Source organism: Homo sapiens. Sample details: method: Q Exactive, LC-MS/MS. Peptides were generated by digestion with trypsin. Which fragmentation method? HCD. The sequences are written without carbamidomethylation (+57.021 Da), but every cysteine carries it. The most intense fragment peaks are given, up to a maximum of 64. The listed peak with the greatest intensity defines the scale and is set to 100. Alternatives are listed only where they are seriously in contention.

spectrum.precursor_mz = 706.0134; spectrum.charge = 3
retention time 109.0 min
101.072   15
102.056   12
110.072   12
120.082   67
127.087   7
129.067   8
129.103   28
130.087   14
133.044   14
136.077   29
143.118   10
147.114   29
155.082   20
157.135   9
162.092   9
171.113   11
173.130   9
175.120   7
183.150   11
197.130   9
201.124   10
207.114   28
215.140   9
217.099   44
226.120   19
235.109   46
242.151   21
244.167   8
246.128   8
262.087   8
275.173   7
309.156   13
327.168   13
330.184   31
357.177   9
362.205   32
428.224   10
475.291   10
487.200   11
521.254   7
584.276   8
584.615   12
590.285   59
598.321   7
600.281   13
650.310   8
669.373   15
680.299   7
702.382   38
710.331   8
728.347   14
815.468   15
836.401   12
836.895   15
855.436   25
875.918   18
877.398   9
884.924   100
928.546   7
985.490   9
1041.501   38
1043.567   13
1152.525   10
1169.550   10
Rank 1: FSLPGATCLQGEGQ[Deamidated]GHLSQK, very high
PTMs: deamidation on Q14
Intensity explained: 73%
Cleavages seen: 10 of 19
Measured neutral mass: 2115.018 Da
Stretches of unproven order: F1-S2, G5-Q10, G11-E12, G13-Q14, G15-H16
Interpreted peaks:
- 101.072: immonium Q
- 102.056: immonium E
- 110.072: immonium H
- 120.082: immonium F
- 127.087: PG-CO internal
- 129.067: GA internal
- 129.103: y1-H2O
- 130.087: y1-NH3
- 133.044: immonium C(cam)
- 147.114: y1
- 155.082: PG internal
- 173.130: SL-CO internal
- 201.124: SL internal
- 207.114: a2
- 217.099: b2-H2O
- 226.120: PGA internal
- 235.109: b2
- 242.151: LQ internal
- 262.087: TC internal
- 275.173: y2
- 327.168: PGAT internal
- 330.184: b3-H2O
- 362.205: y3
- 428.224: y8 2+
- 475.291: y4
- 487.200: PGATC internal
- 521.254: y10 2+
- 590.285: y17 3+
- 600.281: PGATCL internal
- 669.373: y6
- 836.401: y16 2+
- 836.895: y16 2+ M+1
- 855.436: y8
- 875.918: y17-H2O 2+
- 884.924: y17 2+
- 1041.501: y10
- 1152.525: y11-NH3